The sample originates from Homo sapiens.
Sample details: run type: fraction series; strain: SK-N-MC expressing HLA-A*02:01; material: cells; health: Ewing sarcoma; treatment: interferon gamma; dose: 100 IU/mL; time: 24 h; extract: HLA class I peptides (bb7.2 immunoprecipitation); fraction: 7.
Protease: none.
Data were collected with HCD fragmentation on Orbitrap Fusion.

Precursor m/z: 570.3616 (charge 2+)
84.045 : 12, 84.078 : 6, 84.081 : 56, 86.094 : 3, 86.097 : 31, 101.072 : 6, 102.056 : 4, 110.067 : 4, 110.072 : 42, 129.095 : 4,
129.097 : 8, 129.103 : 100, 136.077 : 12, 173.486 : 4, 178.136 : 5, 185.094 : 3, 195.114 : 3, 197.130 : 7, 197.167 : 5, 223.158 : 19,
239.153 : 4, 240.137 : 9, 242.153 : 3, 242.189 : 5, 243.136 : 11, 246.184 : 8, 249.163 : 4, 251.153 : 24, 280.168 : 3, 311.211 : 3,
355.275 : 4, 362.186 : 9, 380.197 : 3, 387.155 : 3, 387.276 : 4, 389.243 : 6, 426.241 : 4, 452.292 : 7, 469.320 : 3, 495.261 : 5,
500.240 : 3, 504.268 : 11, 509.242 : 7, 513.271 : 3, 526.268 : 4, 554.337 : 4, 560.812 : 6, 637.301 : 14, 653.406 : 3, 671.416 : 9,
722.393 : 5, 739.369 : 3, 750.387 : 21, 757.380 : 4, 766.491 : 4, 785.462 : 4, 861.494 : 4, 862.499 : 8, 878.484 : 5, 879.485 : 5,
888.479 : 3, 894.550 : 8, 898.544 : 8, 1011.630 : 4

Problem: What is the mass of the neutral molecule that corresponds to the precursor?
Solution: (m/z − 1.00728) × 2 = 1138.709 Da.

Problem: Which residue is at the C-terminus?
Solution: V, valine.

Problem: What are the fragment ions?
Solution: 84.081 (imm K-NH3), 86.097 (imm L/I), 84.045 (imm Q-NH3), 671.416 (y6), 894.550 (b8), 246.184 (y2), 898.544 (y8), 452.292 (b4-NH3), 101.072 (imm Q), 242.189 (b2), 1011.630 (y9), 766.491 (b7), 355.275 (b3), 785.462 (y7), 653.406 (b6), 469.320 (b4)

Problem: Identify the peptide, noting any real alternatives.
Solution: KLLNPSLQKV 0.99
Likely interfering peptide: HLEEQLKEI (2+), giving 251.153 (b2), 380.197 (b3), 389.243 (y3), 509.242 (b4), 637.301 (b5), 750.387 (b6), 878.484 (b7), 888.479 (y7)